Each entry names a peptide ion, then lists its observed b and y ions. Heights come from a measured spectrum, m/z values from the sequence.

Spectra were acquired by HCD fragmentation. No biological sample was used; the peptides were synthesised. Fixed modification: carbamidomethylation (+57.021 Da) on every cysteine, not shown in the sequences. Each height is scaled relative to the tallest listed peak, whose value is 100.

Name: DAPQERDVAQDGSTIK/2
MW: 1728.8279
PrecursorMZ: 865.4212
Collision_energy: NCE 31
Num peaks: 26
147.113 18 y1
260.197 14 y2
361.245 8 y3
448.277 5 y4
505.298 40 y5
555.762 2 b10(2+)
613.276 2 b11(2+)
620.325 8 y6
641.787 6 b12(2+)
685.303 2 b13(2+)
748.384 1 y7
772.389 28 y14(2+)
807.908 100 y15(2+)
812.353 9 b7
819.421 8 y8
911.422 10 b8
918.489 7 y9
982.459 10 b9
1033.516 2 y10
1110.517 16 b10
1189.617 1 y11
1225.544 33 b11
1282.566 6 b12
1369.598 2 b13
1470.646 7 b14
1583.730 3 b15

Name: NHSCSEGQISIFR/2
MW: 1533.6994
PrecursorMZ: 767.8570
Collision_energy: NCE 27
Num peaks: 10
175.119 12 y1
252.109 95 b2
322.187 13 y2
339.141 11 b3
522.303 20 y4
710.836 52 y12(2+)
949.510 10 y8
1036.542 31 y9
1196.573 47 y10
1283.605 100 y11

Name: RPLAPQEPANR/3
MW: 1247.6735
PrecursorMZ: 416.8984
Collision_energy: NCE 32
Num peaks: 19
175.119 14 y1
229.130 28 y4(2+)
254.161 4 b2
268.171 5 b5(2+)
289.162 7 y2
332.200 1 b6(2+)
357.680 1 y6(2+)
360.199 17 y3
367.245 13 b3
396.722 1 b7(2+)
406.206 2 y7(2+)
438.282 99 b4
457.252 100 y4
535.335 3 b5
586.294 18 y5
663.394 25 b6
714.353 5 y6
792.436 7 b7
811.406 1 y7

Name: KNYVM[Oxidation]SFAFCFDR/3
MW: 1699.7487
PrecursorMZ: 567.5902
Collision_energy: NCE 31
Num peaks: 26
136.074 6 imm(Y)
175.119 29 y1
219.111 6 y3(2+)
243.145 4 b2
253.142 1 b4(2+)
290.146 8 y2
299.126 9 y4(2+)
326.660 22 b5(2+)
370.176 7 b6(2+)
372.660 15 y5(2+)
406.208 6 b3
408.179 2 y6(2+)
437.214 42 y3
443.710 2 b7(2+)
479.229 3 b8(2+)
505.277 30 b4
597.245 87 y4
652.312 21 b5
739.344 42 b6
744.313 100 y5
815.350 96 y6
886.413 15 b7
957.450 16 b8
962.419 8 y7
1049.451 10 y8
1104.518 2 b9

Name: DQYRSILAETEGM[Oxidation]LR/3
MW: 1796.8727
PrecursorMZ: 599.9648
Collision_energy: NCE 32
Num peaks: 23
175.119 34 y1
244.093 21 b2
288.203 13 y2
325.648 4 b5(2+)
361.679 11 y6(2+)
382.190 8 b6(2+)
435.238 7 y3
438.732 14 b7(2+)
474.251 10 b8(2+)
492.260 93 y4
563.257 8 b4
589.296 5 b10(2+)
621.302 64 y5
650.289 25 b5
722.350 79 y6
763.373 100 b6
777.901 13 y13(2+)
851.393 34 y7
876.457 81 b7
922.430 28 y8
947.495 57 b8
1035.514 5 y9
1076.537 25 b9

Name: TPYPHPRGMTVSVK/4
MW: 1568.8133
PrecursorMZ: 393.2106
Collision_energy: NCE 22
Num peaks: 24
147.113 12 y1
199.108 2 b2
267.168 1 y5(2+)
298.645 6 b5(2+)
325.520 3 y9(3+)
333.213 9 y3
346.504 1 b9(3+)
371.206 9 y10(3+)
380.187 3 b10(3+)
403.557 13 y11(3+)
432.282 1 y4
457.912 16 y12(3+)
459.224 1 b4
475.243 6 b13(3+)
487.776 30 y9(2+)
490.262 98 y13(3+)
519.253 4 b9(2+)
556.306 7 y10(2+)
569.777 5 b10(2+)
604.832 100 y11(2+)
619.311 3 b11(2+)
662.827 5 b12(2+)
686.364 10 y12(2+)
974.545 1 y9

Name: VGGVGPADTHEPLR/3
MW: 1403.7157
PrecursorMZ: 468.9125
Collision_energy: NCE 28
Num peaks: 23
157.097 14 b2
175.119 4 y1
214.119 16 b3
313.187 4 b4
326.182 1 y5(2+)
370.208 1 b5
376.706 5 y6(2+)
385.256 11 y3
434.220 2 y7(2+)
514.298 6 y4
518.265 28 y9(2+)
546.775 100 y10(2+)
596.309 10 y11(2+)
615.809 2 b13(2+)
624.820 28 y12(2+)
651.357 5 y5
653.325 75 b8
653.331 75 y13(2+)
752.405 5 y6
867.432 4 y7
938.469 3 y8
1035.522 5 y9
1092.543 3 y10

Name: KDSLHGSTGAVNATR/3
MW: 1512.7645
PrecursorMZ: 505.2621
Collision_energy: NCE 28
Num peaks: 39
175.119 6 y1
231.127 3 y4(2+)
244.129 6 b2
276.167 7 y2
280.661 10 y5(2+)
291.156 23 b5(2+)
316.180 1 y6(2+)
319.666 15 b6(2+)
331.161 1 b3
344.690 1 y7(2+)
347.204 20 y3
363.182 20 b7(2+)
395.214 5 y8(2+)
413.706 12 b8(2+)
442.217 16 b9(2+)
444.245 8 b4
461.247 100 y4
467.241 3 y10(2+)
477.736 49 b10(2+)
527.270 18 b11(2+)
535.771 23 y11(2+)
560.315 49 y5
581.304 13 b5
584.291 7 b12(2+)
592.313 2 y12(2+)
619.810 3 b13(2+)
631.352 22 y6
635.829 14 y13(2+)
638.326 3 b6
688.374 55 y7
693.342 56 y14(2+)
725.358 4 b7
789.421 27 y8
876.453 14 y9
883.427 3 b9
933.475 31 y10
954.464 20 b10
1053.532 3 b11
1070.534 1 y11

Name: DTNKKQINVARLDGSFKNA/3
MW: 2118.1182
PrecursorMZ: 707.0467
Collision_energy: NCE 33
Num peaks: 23
204.098 66 y2
217.082 25 b2
240.134 5 y4(2+)
331.125 8 b3
332.193 31 y3
459.220 8 b4
479.261 5 y4
587.315 23 b5
623.315 5 y6
634.857 7 b11(2+)
646.341 5 y12(2+)
691.399 12 b12(2+)
702.883 9 y13(2+)
715.373 17 b6
748.913 40 b13(2+)
766.913 9 y14(2+)
777.423 23 b14(2+)
820.939 59 b15(2+)
828.457 19 b7
830.960 18 y15(2+)
894.474 100 b16(2+)
942.500 5 b8
958.521 62 b17(2+)

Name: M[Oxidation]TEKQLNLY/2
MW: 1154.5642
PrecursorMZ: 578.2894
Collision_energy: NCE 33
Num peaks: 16
182.081 100 y1
249.090 36 b2
295.165 48 y2
317.647 3 b5(2+)
374.189 8 b6(2+)
378.133 18 b3
409.208 6 y3
431.210 27 b7(2+)
487.752 17 b8(2+)
506.228 15 b4
634.286 36 b5
747.371 47 b6
778.446 10 y6
861.413 97 b7
907.488 7 y7
1008.536 2 y8

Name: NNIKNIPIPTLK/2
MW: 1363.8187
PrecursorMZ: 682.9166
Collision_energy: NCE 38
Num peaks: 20
147.113 26 y1
229.093 83 b2
260.197 26 y2
342.177 23 b3
361.245 12 y3
397.730 4 b7(2+)
458.297 100 y4
470.272 3 b4
502.798 1 b9(2+)
512.332 3 y9(2+)
571.381 4 y5
584.315 14 b5
668.434 37 y6
697.399 17 b6
781.518 7 y7
794.452 6 b7
895.561 9 y8
907.536 8 b8
1023.656 11 y9
1136.740 2 y10

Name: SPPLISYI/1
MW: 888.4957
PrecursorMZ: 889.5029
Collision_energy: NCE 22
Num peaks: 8
185.092 6 b2
282.145 5 b3
395.229 42 b4
508.313 100 b5
595.345 41 b6
705.418 22 y6
758.408 52 b7
802.471 7 y7

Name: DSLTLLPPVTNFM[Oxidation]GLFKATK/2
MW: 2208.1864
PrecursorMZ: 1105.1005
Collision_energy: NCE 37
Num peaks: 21
147.113 9 y1
203.066 24 b2
248.160 14 y2
316.150 42 b3
319.198 26 y3
417.198 100 b4
447.293 16 y4
530.282 33 b5
594.361 22 y5
643.366 5 b6
707.445 4 y6
735.395 9 y13(2+)
764.466 18 y7
783.921 27 y14(2+)
911.502 7 y8
1058.570 7 y9
1172.613 4 y10
1273.661 8 y11
1372.729 4 y12
1469.782 11 y13
1566.835 46 y14

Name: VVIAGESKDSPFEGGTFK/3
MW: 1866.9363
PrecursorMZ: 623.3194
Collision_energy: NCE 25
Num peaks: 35
147.113 2 y1
199.144 75 b2
294.181 2 y2
312.228 20 b3
319.661 1 y6(2+)
383.265 7 b4
392.732 1 b8(2+)
395.229 1 y3
440.287 1 b5
441.721 8 y8(2+)
450.245 1 b9(2+)
452.250 1 y4
485.237 1 y9(2+)
493.761 1 b10(2+)
509.272 7 y5
542.288 1 b11(2+)
569.329 1 b6
606.798 2 y11(2+)
615.822 1 b12(2+)
638.314 4 y6
650.314 10 y12(2+)
680.343 1 b13(2+)
714.836 3 y13(2+)
743.346 52 y14(2+)
778.865 68 y15(2+)
785.383 3 y7
835.407 100 y16(2+)
882.436 5 y8
884.941 7 y17(2+)
899.483 1 b9
969.468 3 y9
986.515 2 b10
1084.495 4 y10
1212.589 1 y11
1299.622 1 y12